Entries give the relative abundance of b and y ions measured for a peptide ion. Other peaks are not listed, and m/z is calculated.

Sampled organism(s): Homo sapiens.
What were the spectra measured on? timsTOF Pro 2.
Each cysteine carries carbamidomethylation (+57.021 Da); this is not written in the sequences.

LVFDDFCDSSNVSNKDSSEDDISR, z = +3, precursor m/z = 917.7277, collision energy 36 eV
[
Mz 360.228 Int 56 = b(3)
Mz 375.235 Int 38 = y(3)
Mz 475.255 Int 82 = b(4)
Mz 576.262 Int 95 = y(10)^2+
Mz 590.282 Int 88 = b(5)
Mz 605.289 Int 58 = y(5)
Mz 633.284 Int 92 = y(11)^2+
Mz 676.800 Int 93 = y(12)^2+
Mz 783.356 Int 100 = y(14)^2+
Mz 826.872 Int 72 = y(15)^2+
Mz 897.381 Int 55 = b(7)
Mz 908.396 Int 19 = y(8)
Mz 922.394 Int 89 = b(16)^2+
Mz 927.901 Int 83 = y(17)^2+
Mz 1007.916 Int 67 = y(18)^2+
Mz 1009.426 Int 59 = b(18)^2+
Mz 1023.423 Int 77 = y(9)
Mz 1081.451 Int 49 = y(19)^2+
Mz 1099.440 Int 39 = b(9)
Mz 1138.964 Int 61 = y(20)^2+
Mz 1196.478 Int 47 = y(21)^2+
Mz 1270.012 Int 66 = y(22)^2+
Mz 1352.592 Int 49 = y(12)
]

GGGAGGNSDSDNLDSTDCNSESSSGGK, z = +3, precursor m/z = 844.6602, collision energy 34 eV
[
Mz 348.188 Int 29 = y(4)
Mz 558.227 Int 80 = b(8)
Mz 651.294 Int 76 = y(7)
Mz 673.254 Int 100 = b(9)
Mz 738.326 Int 43 = y(8)
Mz 852.369 Int 36 = y(9)
]

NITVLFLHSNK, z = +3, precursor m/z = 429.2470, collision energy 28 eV
[
Mz 348.188 Int 62 = y(3)
Mz 485.247 Int 54 = y(4)
Mz 598.331 Int 54 = y(5)
Mz 745.399 Int 100 = y(6)
Mz 858.483 Int 51 = y(7)
]

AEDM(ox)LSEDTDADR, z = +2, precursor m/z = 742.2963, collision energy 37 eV
[
Mz 577.258 Int 58 = y(5)
Mz 663.265 Int 68 = b(6)
Mz 692.285 Int 100 = y(6)
Mz 792.308 Int 17 = b(7)
Mz 821.327 Int 64 = y(7)
Mz 908.359 Int 86 = y(8)
]

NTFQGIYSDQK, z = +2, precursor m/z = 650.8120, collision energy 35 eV
[
Mz 363.166 Int 100 = b(3)
Mz 390.198 Int 55 = y(3)
Mz 477.230 Int 58 = y(4)
Mz 548.246 Int 48 = b(5)
Mz 640.294 Int 46 = y(5)
Mz 753.378 Int 68 = y(6)
Mz 810.399 Int 58 = y(7)
Mz 824.394 Int 26 = b(7)
Mz 911.426 Int 33 = b(8)
Mz 938.458 Int 24 = y(8)
Mz 1085.526 Int 47 = y(9)
Mz 1186.574 Int 30 = y(10)
]

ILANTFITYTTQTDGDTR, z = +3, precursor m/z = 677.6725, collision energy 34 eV
[
Mz 227.175 Int 71 = b(2)
Mz 276.167 Int 69 = y(2)
Mz 396.678 Int 43 = y(7)^2+
Mz 447.202 Int 24 = y(8)^2+
Mz 448.215 Int 16 = y(4)
Mz 563.242 Int 50 = y(5)
Mz 660.372 Int 54 = b(6)
Mz 664.290 Int 100 = y(6)
Mz 773.456 Int 46 = b(7)
Mz 792.348 Int 71 = y(7)
Mz 874.503 Int 60 = b(8)
Mz 893.396 Int 41 = y(8)
Mz 994.444 Int 78 = y(9)
Mz 1037.567 Int 25 = b(9)
Mz 1157.507 Int 50 = y(10)
Mz 1258.555 Int 45 = y(11)
]

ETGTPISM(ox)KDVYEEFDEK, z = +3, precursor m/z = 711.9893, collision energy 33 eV
[
Mz 389.167 Int 63 = b(4)
Mz 481.237 Int 81 = b(9)^2+
Mz 529.737 Int 65 = y(8)^2+
Mz 538.251 Int 99 = y(4)
Mz 651.298 Int 75 = y(10)^2+
Mz 667.293 Int 35 = y(5)
Mz 796.336 Int 100 = y(6)
Mz 873.401 Int 60 = y(14)^2+
Mz 929.906 Int 33 = b(16)^2+
Mz 952.435 Int 98 = y(16)^2+
Mz 1301.590 Int 25 = y(10)
]